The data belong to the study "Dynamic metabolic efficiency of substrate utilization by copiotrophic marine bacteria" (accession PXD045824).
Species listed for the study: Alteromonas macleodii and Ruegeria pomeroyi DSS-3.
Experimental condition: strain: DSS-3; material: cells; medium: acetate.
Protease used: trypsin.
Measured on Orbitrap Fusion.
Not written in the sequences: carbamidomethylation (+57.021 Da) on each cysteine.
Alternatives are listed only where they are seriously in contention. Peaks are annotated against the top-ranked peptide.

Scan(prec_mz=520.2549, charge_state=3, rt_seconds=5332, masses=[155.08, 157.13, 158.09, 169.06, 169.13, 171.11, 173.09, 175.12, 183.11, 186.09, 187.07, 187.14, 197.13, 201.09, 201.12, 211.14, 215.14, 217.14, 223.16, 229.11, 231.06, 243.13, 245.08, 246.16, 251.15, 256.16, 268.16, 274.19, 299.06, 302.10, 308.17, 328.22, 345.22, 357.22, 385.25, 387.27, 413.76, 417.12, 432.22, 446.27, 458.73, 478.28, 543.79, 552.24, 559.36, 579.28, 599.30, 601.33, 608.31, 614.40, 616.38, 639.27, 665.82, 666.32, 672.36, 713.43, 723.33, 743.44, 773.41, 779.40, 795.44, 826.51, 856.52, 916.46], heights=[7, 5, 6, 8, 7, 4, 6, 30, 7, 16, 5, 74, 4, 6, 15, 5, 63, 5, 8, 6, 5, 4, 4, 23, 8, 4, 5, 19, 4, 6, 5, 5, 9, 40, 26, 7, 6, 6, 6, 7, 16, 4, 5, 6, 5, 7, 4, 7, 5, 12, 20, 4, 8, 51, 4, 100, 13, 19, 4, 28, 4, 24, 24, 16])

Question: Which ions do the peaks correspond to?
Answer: y1 at 175.12 | y2 at 246.16 | y4 at 432.22 | y5 at 579.28 | y6 at 666.32 | y7 at 779.40 | y8 at 916.46 | y8^2 at 458.73 | y10^2 at 543.79 | y11^2 at 608.31 | y12^2 at 665.82 | y13^2 at 723.33 | b2 at 229.11 | y1-17 at 158.09 | y11-18^2 at 599.30 | a2 at 201.12 | internal DEG at 302.10 | internal GLH at 308.17 | internal DDEG at 417.12

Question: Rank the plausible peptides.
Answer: IDDEGLHISFGEAR, 0.99
Probable second peptide in the scan: TILPGLTVAR (2+), giving b2 at 215.14 | b3 at 328.22 | y4 at 446.27 | y5 at 559.36 | y6 at 616.38 | y7 at 713.43 | y8 at 826.51